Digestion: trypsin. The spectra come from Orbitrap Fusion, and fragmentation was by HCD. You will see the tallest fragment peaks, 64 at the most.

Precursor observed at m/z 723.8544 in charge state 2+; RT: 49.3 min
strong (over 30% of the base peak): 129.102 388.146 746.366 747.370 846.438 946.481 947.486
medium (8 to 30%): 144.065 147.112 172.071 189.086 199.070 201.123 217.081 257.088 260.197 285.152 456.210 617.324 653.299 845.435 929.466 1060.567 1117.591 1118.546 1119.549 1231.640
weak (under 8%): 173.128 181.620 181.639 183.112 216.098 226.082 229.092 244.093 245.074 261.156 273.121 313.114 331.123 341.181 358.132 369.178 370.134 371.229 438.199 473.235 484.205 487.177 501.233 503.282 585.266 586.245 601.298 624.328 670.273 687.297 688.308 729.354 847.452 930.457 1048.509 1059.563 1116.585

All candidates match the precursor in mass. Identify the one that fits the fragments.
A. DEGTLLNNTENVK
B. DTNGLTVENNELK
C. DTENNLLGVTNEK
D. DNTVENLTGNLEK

Answer: B

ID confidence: 0.99
Peak assignments: 946.481 [y8+], 388.146 [b4+], 129.102 [y1-H2O+], 746.366 [y6+], 845.435 [y7+], 217.081 [b2+], 189.086 [a2+], 617.324 [y5+], 199.070 [b2-H2O+], 147.112 [y1+], 260.197 [y2+], 929.466 [y8-NH3+], 370.134 [b4-H2O+], 313.114 [b3-H2O+], 487.177 [internal ENNE], 473.235 [a5+], 1116.585 [y10+], 503.282 [y4+], 1059.563 [y9+], 358.132 [internal ENN], 371.229 [y3-H2O+], 501.233 [b5+], 331.123 [b3+], 273.121 [internal TNG], 484.205 [b5-NH3+]